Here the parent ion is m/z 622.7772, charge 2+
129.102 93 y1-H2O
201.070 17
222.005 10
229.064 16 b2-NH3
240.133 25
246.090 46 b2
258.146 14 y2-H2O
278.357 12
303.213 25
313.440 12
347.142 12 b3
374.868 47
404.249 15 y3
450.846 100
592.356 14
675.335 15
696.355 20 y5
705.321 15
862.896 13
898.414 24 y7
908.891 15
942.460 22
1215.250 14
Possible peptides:
- MNTSDYEKEK (prob. 90%)
PTMs: none; Precursor error: +0.6 ppm; Intensity explained: 40%; Bond coverage: 4 of 9; Observed mass: 1243.540 Da

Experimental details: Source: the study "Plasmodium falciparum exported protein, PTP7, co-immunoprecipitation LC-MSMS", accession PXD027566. organism=Plasmodium falciparum 3D7. Conditions of this sample: material: infected red blood cells, mid-trophozoite stage; genotype: PTP7-GFP endogenous tag; treatment: GFP-Trap pull-down of PTP7-GFP; time: mid-trophozoite stage; medium: RPMI 1640 with human serum and AlbuMAX II, human red blood cells; extract: co-immunoprecipitation eluate (GFP-Trap). The proteins had been digested by trypsin. The mass spectrometer used for acquisition was Q Exactive HF.